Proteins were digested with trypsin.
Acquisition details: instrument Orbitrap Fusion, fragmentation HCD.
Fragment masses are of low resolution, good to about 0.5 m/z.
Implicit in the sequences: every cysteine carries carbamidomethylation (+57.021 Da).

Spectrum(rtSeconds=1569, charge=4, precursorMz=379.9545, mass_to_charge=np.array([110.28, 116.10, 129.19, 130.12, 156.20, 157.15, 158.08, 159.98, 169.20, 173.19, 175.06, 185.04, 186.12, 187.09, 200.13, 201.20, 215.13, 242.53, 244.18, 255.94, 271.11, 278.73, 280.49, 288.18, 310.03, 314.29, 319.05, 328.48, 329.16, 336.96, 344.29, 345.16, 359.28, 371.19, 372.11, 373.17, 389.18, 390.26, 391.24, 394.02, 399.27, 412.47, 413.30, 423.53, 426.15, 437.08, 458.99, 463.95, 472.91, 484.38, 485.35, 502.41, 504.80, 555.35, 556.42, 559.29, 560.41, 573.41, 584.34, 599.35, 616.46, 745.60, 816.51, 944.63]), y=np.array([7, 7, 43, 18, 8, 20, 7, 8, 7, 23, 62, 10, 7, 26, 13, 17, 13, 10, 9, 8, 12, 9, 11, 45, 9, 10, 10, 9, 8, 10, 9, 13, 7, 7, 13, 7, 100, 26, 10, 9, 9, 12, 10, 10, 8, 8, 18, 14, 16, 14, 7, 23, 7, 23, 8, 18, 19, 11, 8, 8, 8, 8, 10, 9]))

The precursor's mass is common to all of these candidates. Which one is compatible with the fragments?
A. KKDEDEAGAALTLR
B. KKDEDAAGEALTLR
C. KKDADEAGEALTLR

Select A (KKDEDEAGAALTLR).

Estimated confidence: firm, 99%
Fragment matches: 129.19: b2^2, 157.15: y1-H2O, 175.06: y1, 271.11: y2-NH3, 288.18: y2, 344.29: a3, 371.19: y3-H2O, 372.11: b3, 389.18: y3, 390.26: y3+i, 437.08: b8^2, 472.91: b9^2, 484.38: y4-H2O or b4-NH3, 502.41: y4, 555.35: y5-H2O, 556.42: y5-H2O+i, 573.41: y5 or y11^2, 599.35: b5-NH3, 616.46: b5, 816.51: b7